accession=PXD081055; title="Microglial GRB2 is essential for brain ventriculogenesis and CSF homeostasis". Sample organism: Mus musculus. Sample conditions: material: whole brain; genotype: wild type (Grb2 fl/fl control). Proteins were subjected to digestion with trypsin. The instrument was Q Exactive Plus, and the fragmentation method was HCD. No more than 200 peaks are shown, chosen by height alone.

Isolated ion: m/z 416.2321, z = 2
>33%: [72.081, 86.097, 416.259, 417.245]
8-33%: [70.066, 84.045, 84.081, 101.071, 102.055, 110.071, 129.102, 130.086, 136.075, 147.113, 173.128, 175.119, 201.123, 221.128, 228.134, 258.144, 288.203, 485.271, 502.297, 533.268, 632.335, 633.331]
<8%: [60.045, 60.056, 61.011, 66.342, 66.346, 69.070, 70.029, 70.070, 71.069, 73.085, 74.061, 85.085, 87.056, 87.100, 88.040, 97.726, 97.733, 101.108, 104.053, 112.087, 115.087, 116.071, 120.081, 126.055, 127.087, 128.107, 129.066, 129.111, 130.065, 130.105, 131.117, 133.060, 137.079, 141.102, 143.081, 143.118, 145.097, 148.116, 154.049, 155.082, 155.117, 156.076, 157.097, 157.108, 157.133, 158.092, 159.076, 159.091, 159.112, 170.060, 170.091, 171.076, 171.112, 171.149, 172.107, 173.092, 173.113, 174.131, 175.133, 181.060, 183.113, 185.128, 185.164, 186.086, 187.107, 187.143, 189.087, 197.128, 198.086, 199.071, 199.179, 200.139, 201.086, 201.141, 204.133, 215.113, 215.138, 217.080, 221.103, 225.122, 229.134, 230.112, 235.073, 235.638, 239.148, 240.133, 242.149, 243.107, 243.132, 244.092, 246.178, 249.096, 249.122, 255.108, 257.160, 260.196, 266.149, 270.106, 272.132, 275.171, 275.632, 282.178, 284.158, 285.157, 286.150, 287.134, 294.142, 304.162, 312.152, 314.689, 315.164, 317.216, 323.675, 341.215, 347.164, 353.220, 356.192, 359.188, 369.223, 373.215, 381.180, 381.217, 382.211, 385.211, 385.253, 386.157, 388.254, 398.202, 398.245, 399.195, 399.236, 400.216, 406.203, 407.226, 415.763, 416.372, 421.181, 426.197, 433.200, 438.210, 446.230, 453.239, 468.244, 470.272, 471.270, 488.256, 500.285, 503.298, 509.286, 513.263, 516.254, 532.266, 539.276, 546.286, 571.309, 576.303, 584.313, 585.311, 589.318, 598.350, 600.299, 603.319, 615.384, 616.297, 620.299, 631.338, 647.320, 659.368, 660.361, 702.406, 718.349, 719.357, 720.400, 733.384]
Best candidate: LSELNQK (confidence 0.55)
Observed mass: 830.450 Da
Explained peaks:
immonium S: 60.045
immonium E-H2O: 84.045
immonium K-NH3: 84.081
immonium K-NH3 13C: 85.085
immonium L/I: 86.097
immonium N: 87.056
immonium L/I 13C: 87.100
immonium Q: 101.071
immonium K: 101.108
immonium E: 102.055
y1-H2O: 129.102
y1-NH3: 130.086
y1: 147.113
y1 13C: 148.116
a2: 173.128
a2 13C: 174.131
b2-H2O: 183.113
b2: 201.123
y2-H2O: 257.160
y2-NH3: 258.144
y2: 275.171
b3-H2O: 312.152
internal LNQ: 356.192
p-H2O 2+: 407.226
y4-NH3: 485.271
y4: 502.297
y4 13C: 503.298
b5-H2O: 539.276
y5: 631.338